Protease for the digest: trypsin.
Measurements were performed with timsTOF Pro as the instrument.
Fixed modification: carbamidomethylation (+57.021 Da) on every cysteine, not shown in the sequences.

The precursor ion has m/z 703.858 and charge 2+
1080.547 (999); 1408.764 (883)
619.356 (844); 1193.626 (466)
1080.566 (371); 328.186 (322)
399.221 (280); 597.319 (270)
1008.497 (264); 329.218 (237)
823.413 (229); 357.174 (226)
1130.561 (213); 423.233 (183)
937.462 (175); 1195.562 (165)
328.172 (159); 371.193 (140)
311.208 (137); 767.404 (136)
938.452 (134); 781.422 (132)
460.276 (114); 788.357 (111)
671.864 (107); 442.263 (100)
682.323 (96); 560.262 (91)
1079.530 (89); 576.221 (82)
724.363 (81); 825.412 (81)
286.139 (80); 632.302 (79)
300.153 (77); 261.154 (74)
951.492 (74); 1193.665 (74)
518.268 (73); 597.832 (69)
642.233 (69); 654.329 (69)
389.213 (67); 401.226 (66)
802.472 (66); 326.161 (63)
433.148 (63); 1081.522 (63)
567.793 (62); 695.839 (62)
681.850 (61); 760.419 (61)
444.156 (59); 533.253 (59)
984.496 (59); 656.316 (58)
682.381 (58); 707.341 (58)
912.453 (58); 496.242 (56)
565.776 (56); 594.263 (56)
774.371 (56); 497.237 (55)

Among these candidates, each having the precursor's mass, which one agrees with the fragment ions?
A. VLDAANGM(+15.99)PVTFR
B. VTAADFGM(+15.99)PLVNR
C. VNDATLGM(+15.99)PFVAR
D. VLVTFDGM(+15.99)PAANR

Option A, VLDAANGM(+15.99)PVTFR.

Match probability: 99%
Labelled peaks: 300.153 int LDA | 328.186 b3 | 371.193 int LDAA | 399.221 b4 | 423.233 y3 | 496.242 y9-NH3++ | 619.356 y5 | 654.329 y12++ | 671.864 precursor-CH4SO++ | 724.363 b8-CH4SO | 788.357 b8 | 823.413 y7 | 937.462 y8 | 984.496 b10 | 1008.497 y9 | 1079.530 y10 | 1130.561 y11-CH4SO